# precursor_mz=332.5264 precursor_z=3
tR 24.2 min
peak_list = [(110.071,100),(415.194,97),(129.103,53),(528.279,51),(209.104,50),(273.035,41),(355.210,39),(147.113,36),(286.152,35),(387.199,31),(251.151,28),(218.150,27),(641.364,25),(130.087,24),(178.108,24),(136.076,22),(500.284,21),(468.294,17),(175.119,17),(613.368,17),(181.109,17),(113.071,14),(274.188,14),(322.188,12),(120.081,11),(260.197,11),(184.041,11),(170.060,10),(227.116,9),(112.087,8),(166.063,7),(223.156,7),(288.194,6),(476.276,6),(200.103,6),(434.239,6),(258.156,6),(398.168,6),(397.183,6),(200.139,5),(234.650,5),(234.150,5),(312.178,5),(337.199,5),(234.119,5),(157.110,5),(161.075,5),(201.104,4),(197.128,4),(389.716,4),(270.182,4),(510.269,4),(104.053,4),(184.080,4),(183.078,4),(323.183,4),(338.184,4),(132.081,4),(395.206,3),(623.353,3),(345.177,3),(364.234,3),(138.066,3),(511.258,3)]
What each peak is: 147.11: y1+ +K, 218.15: y2+ +A, 355.21: y3+ +H, 178.11: y3++, 468.29: y4+ +L, 234.65: y4++, 286.15: b2+ +RE, 415.19: b3+ +E, 528.28: b4+ +L, 641.36: b5+ +L, 389.72: b6++ +H, 129.10: y1-H2O+, 130.09: y1-NH3+, 200.14: y2-H2O+, 337.20: y3-H2O+, 338.18: y3-NH3+, 397.18: b3-H2O+, 398.17: b3-NH3+, 510.27: b4-H2O+, 511.26: b4-NH3+, 623.35: b5-H2O+, 312.18: b5-H2O++, 258.16: a2+, 387.20: a3+, 500.28: a4+, 613.37: a5+, 181.11: int(HA-CO), 209.10: int(HA), 223.16: int(LH-CO), 251.15: int(LH), 322.19: int(LHA), 364.23: int(LLH), 110.07: H immonium, 112.09: R-NH3 immonium
Match: REELLHAK
Confidence: near certain
Mods: none | Molecular formula: C43H74N14O13 | Theoretical neutral mass: 994.5560 Da | Precursor error: +1.4 ppm | Intensity explained: 75% | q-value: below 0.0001 | Taxon: Bombyx mori | Order not shown by the fragments: R1-E2

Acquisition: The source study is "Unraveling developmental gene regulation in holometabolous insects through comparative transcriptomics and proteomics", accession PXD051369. In terms of species, the sample is from Bombyx mori. The peptides result from digestion with trypsin. Spectra were acquired by HCD fragmentation; the instrument was Orbitrap Exploris 480.